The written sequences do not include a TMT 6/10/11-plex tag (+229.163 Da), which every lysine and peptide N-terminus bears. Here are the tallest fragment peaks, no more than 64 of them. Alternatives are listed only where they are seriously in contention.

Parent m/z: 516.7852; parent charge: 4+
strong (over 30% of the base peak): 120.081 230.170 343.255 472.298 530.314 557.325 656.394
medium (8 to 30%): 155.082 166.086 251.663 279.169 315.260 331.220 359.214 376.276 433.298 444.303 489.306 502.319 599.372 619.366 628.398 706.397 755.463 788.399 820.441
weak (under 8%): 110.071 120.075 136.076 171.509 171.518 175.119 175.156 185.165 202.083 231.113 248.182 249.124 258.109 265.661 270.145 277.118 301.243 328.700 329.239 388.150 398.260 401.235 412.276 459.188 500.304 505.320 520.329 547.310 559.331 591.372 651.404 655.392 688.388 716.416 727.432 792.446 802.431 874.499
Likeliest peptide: ELFSNLQEFAGPS[-18.0106]GK - good
Molecular formula: C89[13C]8H148N20[15N]2O27; Cleavages seen: 12 of 14; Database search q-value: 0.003; Source protein: Thiol S-methyltransferase TMT1A (TMT1A, Q9H8H3); Organism: Homo sapiens; Observed mass: 2063.112 Da
Assignments: [(656.394, "y5"), (120.081, "immonium F"), (230.170, "cleaved tag"), (472.298, "b2"), (619.366, "b3"), (359.214, "b1"), (788.399, "y13-17^2"), (820.441, "b5"), (376.276, "y1"), (433.298, "y2"), (706.397, "b4"), (444.303, "a2"), (599.372, "y4"), (502.319, "y3"), (331.220, "a1"), (155.082, "internal GP"), (251.663, "y3^2"), (688.388, "b4-18"), (249.124, "internal EF-28"), (328.700, "y5^2"), (727.432, "y6"), (591.372, "a3"), (802.431, "b5-18"), (792.446, "a5"), (874.499, "y7"), (258.109, "internal QE"), (277.118, "internal EF"), (202.083, "internal SN")]

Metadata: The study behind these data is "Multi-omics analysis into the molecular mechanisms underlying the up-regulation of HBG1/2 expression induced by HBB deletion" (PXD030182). Organism: Homo sapiens. Experimental condition: strain: HUDEP2; material: cells; mixed conditions: wild type and HBB knockout. Protease used: trypsin. Mass spectrometer: LTQ Orbitrap. Fragmentation method: HCD.